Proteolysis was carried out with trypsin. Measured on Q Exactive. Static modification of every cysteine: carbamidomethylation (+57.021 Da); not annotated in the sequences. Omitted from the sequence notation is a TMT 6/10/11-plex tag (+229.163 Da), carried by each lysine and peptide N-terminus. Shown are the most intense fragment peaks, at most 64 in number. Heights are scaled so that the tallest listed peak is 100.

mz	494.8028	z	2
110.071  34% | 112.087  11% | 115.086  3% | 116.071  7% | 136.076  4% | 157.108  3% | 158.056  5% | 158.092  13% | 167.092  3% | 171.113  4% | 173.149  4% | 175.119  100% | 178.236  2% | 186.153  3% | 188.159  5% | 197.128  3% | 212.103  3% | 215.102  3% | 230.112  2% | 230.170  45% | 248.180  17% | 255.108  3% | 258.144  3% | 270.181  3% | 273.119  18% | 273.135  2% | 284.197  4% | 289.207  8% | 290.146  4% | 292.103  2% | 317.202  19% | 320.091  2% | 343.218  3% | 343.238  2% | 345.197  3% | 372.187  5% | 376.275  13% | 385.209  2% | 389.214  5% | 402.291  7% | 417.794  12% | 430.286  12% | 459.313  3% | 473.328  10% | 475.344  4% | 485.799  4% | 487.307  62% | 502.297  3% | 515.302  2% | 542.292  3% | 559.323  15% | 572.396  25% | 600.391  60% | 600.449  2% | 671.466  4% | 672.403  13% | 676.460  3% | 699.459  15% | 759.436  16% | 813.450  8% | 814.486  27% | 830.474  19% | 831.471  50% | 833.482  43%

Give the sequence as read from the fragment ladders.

A precursor at m/z 494.8028 with charge 2+ means a neutral mass of 987.591 Da.

y series, read from the C-terminus, beginning at water plus a proton (19.018):
y1 175.119: +156.101 = R
y2 290.146: +115.027 = D
y3 389.214: +99.068 = V
y4 502.297: +113.083 = L/I
y5 559.323: +57.026 = G
y6 672.403: +113.080 = L/I
Taking the last y ion from MH+ leaves 316.20 = S with the terminal +229.16

The b series is read from the N-terminus and starts from a proton (1.007):
b1 317.202: +316.195 = S with the terminal +229.16
b2 430.286: +113.084 = L/I
b3 487.307: +57.021 = G
b4 600.391: +113.084 = L/I
b5 699.459: +99.068 = V
b6 814.486: +115.027 = D
End of the b ladder to MH+ - H2O: 156.10 = R

The peptide matched here is SLGLVDR; its mass is calculated as 987.592 Da. The masses do not tell L from I, so that choice is not read from the ladders.

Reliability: very high
Fragment annotation: 175.119: y1 | 487.307: b3 | 600.391: b4 | 230.170: whole tag | 814.486: b6 | 572.396: a4 | 317.202: b1 | 273.119: y2-NH3 | 559.323: y5 | 699.459: b5 | 158.092: y1-NH3 | 672.403: y6 | 430.286: b2 | 112.087: immonium R-NH3 | 289.207: a1 | 402.291: a2 | 372.187: y3-NH3 | 389.214: y3 | 284.197: internal-LGL | 671.466: a5 | 171.113: internal-LG | 290.146: y2 | 485.799: parent-H2O++ | 215.102: internal-VD | 157.108: y1-H2O | 270.181: internal-GLV | 502.297: y4 | 542.292: y5-NH3 | 459.313: a3 | 385.209: internal-GLVD